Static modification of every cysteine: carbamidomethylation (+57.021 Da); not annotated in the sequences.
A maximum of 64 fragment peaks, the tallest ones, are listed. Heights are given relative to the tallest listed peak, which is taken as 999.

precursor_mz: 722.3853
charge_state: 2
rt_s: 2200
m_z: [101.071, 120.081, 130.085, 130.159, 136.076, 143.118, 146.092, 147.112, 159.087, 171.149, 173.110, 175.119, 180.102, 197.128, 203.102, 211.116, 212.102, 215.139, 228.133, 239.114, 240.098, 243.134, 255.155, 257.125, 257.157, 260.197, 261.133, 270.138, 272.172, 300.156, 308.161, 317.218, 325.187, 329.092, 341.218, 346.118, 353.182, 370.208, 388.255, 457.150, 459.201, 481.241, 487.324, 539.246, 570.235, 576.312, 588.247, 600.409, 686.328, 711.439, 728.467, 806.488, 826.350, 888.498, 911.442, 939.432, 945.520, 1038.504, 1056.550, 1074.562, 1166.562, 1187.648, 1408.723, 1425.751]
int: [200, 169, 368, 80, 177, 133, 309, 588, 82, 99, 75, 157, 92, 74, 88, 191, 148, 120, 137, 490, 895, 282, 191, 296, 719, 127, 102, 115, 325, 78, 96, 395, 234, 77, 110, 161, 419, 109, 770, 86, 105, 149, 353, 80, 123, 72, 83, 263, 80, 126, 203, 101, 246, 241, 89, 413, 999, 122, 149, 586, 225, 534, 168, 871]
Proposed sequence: QQLEGCQLVAGIK
Est. probability: 0.99
Elemental formula: C61H106N18O20S; Monoisotopic mass: 1442.7551 Da; Precursor error: +0.6 ppm; Cleavages seen: 11 of 12; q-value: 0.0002; Neutral mass: 1442.756 Da; Order taken from the database: none
Identified fragments: y9+ = 945.520 | b2-NH3+ = 240.098 | y4+ = 388.255 | y1+ = 147.112 | y10+ = 1074.562 | y11+ = 1187.648 | b2-H2O+ = 239.114 | b3-NH3+ = 353.182 | b8-H2O+ = 939.432 | y3+ = 317.218 | y1-NH3+ = 130.085 | y5+ = 487.324 | b2+ = 257.125 | internal LE = 243.134 | y6+ = 600.409 | b7-H2O+ = 826.350 | y8+ = 888.498 | b11-H2O+ = 1166.562 | y7+ = 728.467 | a1+ = 101.071 | internal GCQ = 346.118 | b4-H2O+ = 481.241 | y10-H2O+ = 1056.550 | internal VAG = 228.133 | y2+ = 260.197 | y7-NH3+ = 711.439 | b9-H2O+ = 1038.504 | internal LE-CO = 215.139 | internal QLV = 341.218 | b3+ = 370.208 | internal GCQL = 459.201 | b5-NH3+ = 539.246 | internal LEG = 300.156

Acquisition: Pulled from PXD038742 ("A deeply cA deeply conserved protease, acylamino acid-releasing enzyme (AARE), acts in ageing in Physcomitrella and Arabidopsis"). Recorded for this sample: organism: Physcomitrella patens. Cleavage enzyme: trypsin. These spectra were measured on Q Exactive.